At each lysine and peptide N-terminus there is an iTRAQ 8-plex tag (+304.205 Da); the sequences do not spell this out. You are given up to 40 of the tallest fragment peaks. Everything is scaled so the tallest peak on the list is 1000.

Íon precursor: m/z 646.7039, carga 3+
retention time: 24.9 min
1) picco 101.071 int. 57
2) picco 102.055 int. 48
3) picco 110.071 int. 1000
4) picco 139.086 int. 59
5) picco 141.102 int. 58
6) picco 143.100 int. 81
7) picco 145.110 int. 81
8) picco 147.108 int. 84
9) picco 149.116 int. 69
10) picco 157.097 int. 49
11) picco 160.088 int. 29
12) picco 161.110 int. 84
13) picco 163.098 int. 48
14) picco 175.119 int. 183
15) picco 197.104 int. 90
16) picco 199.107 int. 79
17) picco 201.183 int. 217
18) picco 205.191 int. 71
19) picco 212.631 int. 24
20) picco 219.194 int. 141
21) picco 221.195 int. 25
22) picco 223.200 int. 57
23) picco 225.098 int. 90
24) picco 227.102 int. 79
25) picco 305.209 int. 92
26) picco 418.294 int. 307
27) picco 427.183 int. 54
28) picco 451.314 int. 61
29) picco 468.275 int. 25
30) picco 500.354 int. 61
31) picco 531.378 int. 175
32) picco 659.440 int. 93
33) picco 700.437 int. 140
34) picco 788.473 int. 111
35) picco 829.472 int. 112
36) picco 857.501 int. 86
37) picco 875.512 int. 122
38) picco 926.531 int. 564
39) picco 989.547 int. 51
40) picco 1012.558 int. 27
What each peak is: 175.119 = y1 +R, 500.354 = y4 +LIV, 700.437 = y6 +AE, 829.472 = y7 +E, 926.531 = y8 +P, 418.294 = b1 +L, 531.378 = b2 +I, 659.440 = b3 +Q, 788.473 = b4 +E, 875.512 = b5 +S, 1012.558 = b6 +H, 857.501 = b5-H2O, 197.104 = internal-SH-CO, 199.107 = internal-PE-CO, 225.098 = internal-SH, 227.102 = internal-PE, 427.183 = internal-PEAE, 101.071 = immonium Q, 102.055 = immonium E, 110.071 = immonium H
Hits:
1. LIQESHPEAELIVR - 99%
Mass error: +0.5 ppm
Cleavages seen: 10 of 13
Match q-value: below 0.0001
Species: Acanthochromis polyacanthus

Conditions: Source organism: Acanthochromis polyacanthus. Sample conditions: material: whole brain; time: juvenile, 5 weeks old; extract: protein, tryptic peptides, SCX fractionated; mixed channels: control and elevated CO2 (short-term, long-term, inter-generational) for sensitive and tolerant parental phenotypes. The protease here was trypsin. Tandem mass spectra were obtained on Q Exactive HF.